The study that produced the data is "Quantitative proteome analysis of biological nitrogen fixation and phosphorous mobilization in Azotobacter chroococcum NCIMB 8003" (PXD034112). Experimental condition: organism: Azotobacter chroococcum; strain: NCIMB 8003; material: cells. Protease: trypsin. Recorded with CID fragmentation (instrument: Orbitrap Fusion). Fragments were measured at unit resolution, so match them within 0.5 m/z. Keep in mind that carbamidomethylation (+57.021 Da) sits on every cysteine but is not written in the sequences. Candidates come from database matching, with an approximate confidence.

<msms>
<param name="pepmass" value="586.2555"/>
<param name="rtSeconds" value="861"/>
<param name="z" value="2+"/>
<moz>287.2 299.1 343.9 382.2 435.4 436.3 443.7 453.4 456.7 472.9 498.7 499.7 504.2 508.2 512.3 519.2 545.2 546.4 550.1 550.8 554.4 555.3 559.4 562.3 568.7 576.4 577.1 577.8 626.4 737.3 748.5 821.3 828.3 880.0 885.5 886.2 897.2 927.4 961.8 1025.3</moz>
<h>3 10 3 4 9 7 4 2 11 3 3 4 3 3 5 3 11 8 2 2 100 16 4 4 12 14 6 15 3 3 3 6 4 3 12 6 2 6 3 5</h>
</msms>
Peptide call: TGQGM(+15.99)MDCKK
How sure: 0.50
Close rivals: TGQGMM(+15.99)DCKK [0.45]
Peaks accounted for for the leading candidate: y3 at 435.4, y4 at 550.1, y6 at 828.3, y7 at 885.5, b3 at 287.2, b7 at 737.3, b8 at 897.2, b9 at 1025.3